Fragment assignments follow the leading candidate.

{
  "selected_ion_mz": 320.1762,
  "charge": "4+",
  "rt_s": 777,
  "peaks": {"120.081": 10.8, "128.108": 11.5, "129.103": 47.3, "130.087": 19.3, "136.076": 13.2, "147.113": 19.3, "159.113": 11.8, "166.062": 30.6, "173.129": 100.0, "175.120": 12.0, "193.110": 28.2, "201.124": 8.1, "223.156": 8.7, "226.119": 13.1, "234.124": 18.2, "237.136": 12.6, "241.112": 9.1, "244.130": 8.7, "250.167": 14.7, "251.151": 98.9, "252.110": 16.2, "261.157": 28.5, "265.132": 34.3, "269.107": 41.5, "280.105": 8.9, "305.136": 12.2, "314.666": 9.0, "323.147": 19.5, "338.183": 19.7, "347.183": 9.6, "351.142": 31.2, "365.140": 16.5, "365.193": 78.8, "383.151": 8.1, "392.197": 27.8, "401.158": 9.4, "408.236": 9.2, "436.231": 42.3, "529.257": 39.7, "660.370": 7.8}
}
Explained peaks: 147.113 y1; 261.157 y2; 392.197 y3; 529.257 y4; 265.132 y4++; 314.666 y5++; 251.151 b2; 365.193 b3; 436.231 b4; 129.103 y1-H2O; 130.087 y1-NH3; 244.130 y2-NH3; 347.183 b3-H2O; 223.156 a2; 408.236 a4; 173.129 int(TV-CO); 201.124 int(TV); 237.136 int(VH); 241.112 int(HM-CO); 252.110 int(HN); 269.107 int(HM); 323.147 int(HNA); 338.183 int(TVH); 383.151 int(HMN)
Leading candidate: IHNAITVHMNK [very high]
Chemical formula: C55H92N18O15S
Precursor mass error: +3.6 ppm
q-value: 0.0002
Protein: Protein PALS1 (PALS1, Q8N3R9)
Protein positions: 165-175
Organism: Homo sapiens
Precursor neutral mass: 1276.676 Da
Order not shown by the fragments: I1-H2, I5-T6

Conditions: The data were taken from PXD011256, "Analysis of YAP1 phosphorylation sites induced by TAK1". Sample origin: Homo sapiens. Conditions of this sample: strain: HEK293T; material: cells; genotype: Flag-YAP with HA-TAK1 overexpression; extract: anti-Flag immunoprecipitate (YAP). Digestion protease: trypsin. Spectra from LTQ Orbitrap Elite, fragmentation method HCD.